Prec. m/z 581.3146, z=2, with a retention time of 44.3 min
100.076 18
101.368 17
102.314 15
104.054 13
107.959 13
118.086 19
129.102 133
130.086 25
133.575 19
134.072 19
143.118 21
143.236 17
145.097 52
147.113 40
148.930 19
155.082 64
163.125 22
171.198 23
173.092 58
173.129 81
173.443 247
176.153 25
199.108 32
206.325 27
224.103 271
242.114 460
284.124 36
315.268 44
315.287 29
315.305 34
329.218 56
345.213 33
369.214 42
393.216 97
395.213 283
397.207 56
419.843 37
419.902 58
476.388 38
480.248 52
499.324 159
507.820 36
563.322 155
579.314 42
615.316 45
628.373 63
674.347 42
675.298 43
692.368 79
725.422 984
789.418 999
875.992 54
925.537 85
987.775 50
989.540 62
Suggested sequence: ATSLPEGIM(+15.99)VK [0.99]
Modifications: oxidation on M9
Precursor mass error: +3.0 ppm
Intensity explained: 71%
Backbone bonds with an ion: 6 of 10
From protein: (E3-independent) E2 ubiquitin-conjugating enzyme (UBE2O, Q9C0C9)
Precursor neutral mass: 1160.615 Da
Order not shown by the fragments: A1-T2, S3-L4, G7-I8, M9-V10
Annotation: 104.054 [imm(M)]; 129.102 [y1-H2O]; 130.086 [y1-NH3]; 145.097 [a2]; 147.113 [y1]; 155.082 [b2-H2O]; 173.092 [b2]; 242.114 [b3-H2O]; 284.124 [int. PEG]; 329.218 [y3-CH4SO]; 393.216 [y3]; 395.213 [y7++]; 397.207 [int. LPEG]; 499.324 [y5-CH4SO]; 563.322 [y5]; 674.347 [y6-H2O]; 692.368 [y6]; 725.422 [y7-CH4SO]; 789.418 [y7]; 925.537 [y9-CH4SO]; 989.540 [y9]

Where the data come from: Sample species: Homo sapiens. The experiment did not involve protease digestion of the sample. Measurements were performed with Orbitrap Fusion as the instrument.